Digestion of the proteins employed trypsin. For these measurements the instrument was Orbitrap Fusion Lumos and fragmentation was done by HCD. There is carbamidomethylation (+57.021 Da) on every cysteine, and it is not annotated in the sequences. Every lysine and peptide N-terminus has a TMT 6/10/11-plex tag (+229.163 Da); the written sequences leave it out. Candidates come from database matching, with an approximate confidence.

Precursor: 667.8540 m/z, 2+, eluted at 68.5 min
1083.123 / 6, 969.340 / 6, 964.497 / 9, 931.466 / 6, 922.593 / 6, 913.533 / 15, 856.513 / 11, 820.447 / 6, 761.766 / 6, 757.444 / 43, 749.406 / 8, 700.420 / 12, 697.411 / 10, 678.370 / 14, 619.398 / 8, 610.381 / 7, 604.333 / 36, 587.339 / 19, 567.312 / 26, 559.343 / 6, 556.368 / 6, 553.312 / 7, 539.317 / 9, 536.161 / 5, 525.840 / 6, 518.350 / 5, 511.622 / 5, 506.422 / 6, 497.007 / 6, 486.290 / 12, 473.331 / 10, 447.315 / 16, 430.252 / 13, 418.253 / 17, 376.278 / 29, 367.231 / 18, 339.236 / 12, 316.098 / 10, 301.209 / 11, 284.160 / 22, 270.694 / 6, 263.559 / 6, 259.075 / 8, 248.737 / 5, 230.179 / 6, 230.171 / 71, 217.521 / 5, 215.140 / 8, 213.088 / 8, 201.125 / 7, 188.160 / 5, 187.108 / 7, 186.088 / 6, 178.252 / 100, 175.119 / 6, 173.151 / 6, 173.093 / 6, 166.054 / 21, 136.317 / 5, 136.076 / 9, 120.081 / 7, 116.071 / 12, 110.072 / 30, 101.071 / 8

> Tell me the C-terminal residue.
Methionine, symbol M.

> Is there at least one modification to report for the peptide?
Yes. Reportable: oxidation on M12.

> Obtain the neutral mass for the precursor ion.
First m/z − 1.00728, then × 2: 1333.693 Da.

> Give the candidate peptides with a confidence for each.
  AGQTLGVGAGQM[Oxidation] - near certain, 99%

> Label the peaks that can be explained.
101.071 [immonium Q], 166.054 [y1], 230.171 [tag ion], 301.209 [b1], 486.290 [b3], 559.343 [a4], 587.339 [b4], 700.420 [b5], 757.444 [b6], 856.513 [b7], 913.533 [b8]

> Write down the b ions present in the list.
b1, b3, b4, b5, b6, b7 and b8.